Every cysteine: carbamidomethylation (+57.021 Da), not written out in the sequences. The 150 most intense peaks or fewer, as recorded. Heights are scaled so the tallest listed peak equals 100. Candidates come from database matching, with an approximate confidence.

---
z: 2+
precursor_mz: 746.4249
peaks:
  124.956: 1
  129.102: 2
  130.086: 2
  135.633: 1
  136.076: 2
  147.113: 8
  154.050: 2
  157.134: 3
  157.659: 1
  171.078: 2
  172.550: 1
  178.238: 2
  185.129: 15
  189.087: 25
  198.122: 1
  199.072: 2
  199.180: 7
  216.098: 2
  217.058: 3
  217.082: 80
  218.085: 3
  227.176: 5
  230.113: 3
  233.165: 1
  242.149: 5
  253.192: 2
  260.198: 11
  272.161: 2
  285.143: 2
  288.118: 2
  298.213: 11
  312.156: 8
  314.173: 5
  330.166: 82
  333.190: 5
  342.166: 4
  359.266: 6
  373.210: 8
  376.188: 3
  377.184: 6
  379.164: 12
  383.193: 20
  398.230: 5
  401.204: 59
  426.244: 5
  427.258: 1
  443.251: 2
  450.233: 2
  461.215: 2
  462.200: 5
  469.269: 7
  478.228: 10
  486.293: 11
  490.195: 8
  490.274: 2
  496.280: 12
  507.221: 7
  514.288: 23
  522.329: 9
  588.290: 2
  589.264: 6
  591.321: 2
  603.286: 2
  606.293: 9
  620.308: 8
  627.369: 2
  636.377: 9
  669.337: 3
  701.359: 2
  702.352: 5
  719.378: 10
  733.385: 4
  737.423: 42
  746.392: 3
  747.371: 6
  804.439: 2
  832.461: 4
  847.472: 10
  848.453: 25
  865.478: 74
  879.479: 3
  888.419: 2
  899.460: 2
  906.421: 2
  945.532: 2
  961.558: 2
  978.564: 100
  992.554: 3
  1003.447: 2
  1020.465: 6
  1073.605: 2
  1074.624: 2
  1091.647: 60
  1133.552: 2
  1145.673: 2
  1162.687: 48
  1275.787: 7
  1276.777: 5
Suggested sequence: SELALIQTNYVIK
Assignment confidence: firm, 99%
PTMs: none
Molecular formula: C68H114N16O21
Calculated monoisotopic mass: 1490.8344 Da
Precursor mass error: +0.5 ppm
Intensity explained: 82%
Cleavages seen: 11 of 12
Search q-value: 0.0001
Species: Trichoplusia ni
Residues whose order the peaks leave open: S1-E2
Labelled peaks: 978.564 -> y(8), 330.166 -> b(3), 217.082 -> b(2), 865.478 -> y(7), 1091.647 -> y(9), 401.204 -> b(4), 1162.687 -> y(10), 737.423 -> y(6), 189.087 -> a(2), 848.453 -> y(7)-NH3, 514.288 -> b(5), 383.193 -> b(4)-H2O, 185.129 -> int. LA, 379.164 -> int. TNY, 496.280 -> b(5)-H2O, 298.213 -> int. LAL, 486.293 -> a(5), 260.198 -> y(2), 478.228 -> int. TNYV, 847.472 -> y(7)-H2O, 636.377 -> y(5), 522.329 -> y(4), 312.156 -> b(3)-H2O, 147.113 -> y(1), 373.210 -> a(4), 199.180 -> int. LI-CO, 507.221 -> int. QTNY, 359.266 -> y(3), 377.184 -> int. NYV, 242.149 -> int. IQ, 227.176 -> int. LI, 314.173 -> int. ELA, 157.134 -> int. LA-CO, 218.085 -> b(2) 13C, 230.113 -> int. QT, 216.098 -> int. TN, 1074.624 -> y(9)-NH3, 199.072 -> b(2)-H2O, 129.102 -> y(1)-H2O, 136.076 -> Y immonium, 130.086 -> y(1)-NH3, 627.369 -> b(6), 427.258 -> int. ELAL

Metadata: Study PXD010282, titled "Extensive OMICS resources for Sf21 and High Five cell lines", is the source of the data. Species listed for the study: Spodoptera frugiperda and Trichoplusia ni. Recorded for this sample: strain: High Five; material: cells; extract: tryptic peptides, high pH reversed-phase prefractionated; method: MaxQuant Andromeda peak list, HCD FTMS. Proteins were proteolysed with trypsin. The software merged each recognised isotope cluster into one peak at charge 1.